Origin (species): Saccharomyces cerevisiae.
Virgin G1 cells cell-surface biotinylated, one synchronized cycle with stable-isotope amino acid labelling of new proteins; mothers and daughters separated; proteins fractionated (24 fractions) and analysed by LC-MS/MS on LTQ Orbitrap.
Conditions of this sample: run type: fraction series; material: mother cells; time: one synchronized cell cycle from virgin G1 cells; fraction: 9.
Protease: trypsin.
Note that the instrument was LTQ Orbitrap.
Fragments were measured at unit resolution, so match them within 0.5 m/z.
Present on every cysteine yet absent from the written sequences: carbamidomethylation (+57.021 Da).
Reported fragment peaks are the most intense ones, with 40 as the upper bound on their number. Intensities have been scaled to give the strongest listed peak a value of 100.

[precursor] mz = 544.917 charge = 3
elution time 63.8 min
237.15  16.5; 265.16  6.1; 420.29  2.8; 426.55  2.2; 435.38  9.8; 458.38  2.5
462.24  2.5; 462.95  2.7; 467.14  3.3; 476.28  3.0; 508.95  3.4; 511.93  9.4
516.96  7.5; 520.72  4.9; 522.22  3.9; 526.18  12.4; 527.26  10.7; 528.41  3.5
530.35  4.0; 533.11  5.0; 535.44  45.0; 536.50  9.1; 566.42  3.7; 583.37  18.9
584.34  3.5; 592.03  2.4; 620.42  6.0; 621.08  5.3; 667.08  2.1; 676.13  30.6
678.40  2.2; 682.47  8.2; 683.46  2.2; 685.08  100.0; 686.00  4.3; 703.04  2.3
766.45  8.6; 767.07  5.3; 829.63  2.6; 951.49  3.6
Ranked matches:
1) TYEGHESFVYCIK (prob. 99%)
Formula: C74H105N17O23S
Calculated monoisotopic mass: 1631.7290 Da
Matched intensity: 60%
Cleavages seen: 8 of 12
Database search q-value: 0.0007
Protein match: Protein DOA1 (DOA1, P36037)
Protein positions: 215-227
Measured neutral mass: 1631.729 Da
Order not fixed by the main ion series: H5-S7, C11-K13
Fragment assignments:
a2 237.15
b2 265.16
y3 420.29
b8²⁺ 476.28
b9²⁺ 526.18
y4-NH3 566.42
y4 583.37
y4 isotope 584.34
y9²⁺ 592.03
y10²⁺ 620.42
y11-H2O²⁺ 676.13
y5 682.47
y5 isotope 683.46
y11²⁺ 685.08
y12²⁺ 766.45
y6 829.63
b8 951.49